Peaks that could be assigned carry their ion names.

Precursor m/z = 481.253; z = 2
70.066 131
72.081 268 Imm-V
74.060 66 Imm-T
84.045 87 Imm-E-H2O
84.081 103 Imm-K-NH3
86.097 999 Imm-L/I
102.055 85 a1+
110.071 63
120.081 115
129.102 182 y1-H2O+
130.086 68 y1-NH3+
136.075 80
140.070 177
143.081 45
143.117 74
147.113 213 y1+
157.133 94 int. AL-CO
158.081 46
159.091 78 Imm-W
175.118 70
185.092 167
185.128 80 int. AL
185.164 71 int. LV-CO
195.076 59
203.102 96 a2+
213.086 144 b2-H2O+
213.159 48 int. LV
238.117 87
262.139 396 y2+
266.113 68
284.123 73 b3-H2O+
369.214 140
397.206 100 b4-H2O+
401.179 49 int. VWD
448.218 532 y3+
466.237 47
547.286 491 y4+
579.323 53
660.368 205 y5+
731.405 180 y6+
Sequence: ETALVWDK
Confidence: 0.99
Modified residues: none | Elemental formula: C44H68N10O14 | Bonds covered: 6 of 7 | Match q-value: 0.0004 | Species: Amycolatopsis mediterranei | Precursor neutral mass: 960.491 Da

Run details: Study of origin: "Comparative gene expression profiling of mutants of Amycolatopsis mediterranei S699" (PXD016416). The sample is from Amycolatopsis mediterranei S699. The sample: material: cells. Proteins were cut into peptides with trypsin. These spectra were measured on Q Exactive.